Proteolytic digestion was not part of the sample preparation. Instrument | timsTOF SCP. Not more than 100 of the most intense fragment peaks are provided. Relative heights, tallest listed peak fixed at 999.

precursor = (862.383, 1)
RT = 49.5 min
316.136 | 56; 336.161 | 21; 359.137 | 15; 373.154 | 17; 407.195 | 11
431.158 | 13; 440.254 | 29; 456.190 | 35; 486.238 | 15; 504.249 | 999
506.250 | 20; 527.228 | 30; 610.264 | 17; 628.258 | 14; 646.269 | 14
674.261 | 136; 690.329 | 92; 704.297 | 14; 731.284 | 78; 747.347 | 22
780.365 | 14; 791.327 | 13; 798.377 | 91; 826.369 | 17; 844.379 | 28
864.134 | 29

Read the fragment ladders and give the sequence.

The precursor sits at m/z 862.383 with charge 1+, so the neutral mass is 861.376 Da.

y series (read from the C-terminus; start 19.018, water plus a proton):
y(n) 336.161: +317.143 = unidentified residues
y(n) 407.195: +71.034 = A
y(n) 504.249: +97.054 = P
y(n) 690.329: +186.080 = W
y(n) 747.347: +57.018 = G
Remaining mass between the last y ion and MH+: 115.04 = D

b series, reading in from the N-terminus, initial value a proton (1.007):
b(n) 359.137: +358.130 = unidentified residues
b(n) 456.190: +97.053 = P
b(n) 527.228: +71.038 = A
b(n) 674.261: +147.033 = M(+15.99)
b(n) 731.284: +57.023 = G
Remainder from the last b ion to MH+ minus water: 113.09 = L/I

The peptide comes out as DGWPAM(ox)GI, calculated mass 861.369 Da. These steps cannot tell L from I.

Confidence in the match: very high
Matched peaks:
- 504.249: y5
- 674.261: b6
- 690.329: y6
- 798.377: parent-CH4SO
- 731.284: b7
- 316.136: int(PAM(ox))
- 456.190: b4
- 527.228: b5
- 440.254: y5-CH4SO
- 844.379: parent-H2O
- 747.347: y7
- 336.161: y3
- 610.264: b6-CH4SO
- 373.154: int(PAM(ox)G)
- 359.137: b3
- 646.269: a6
- 407.195: y4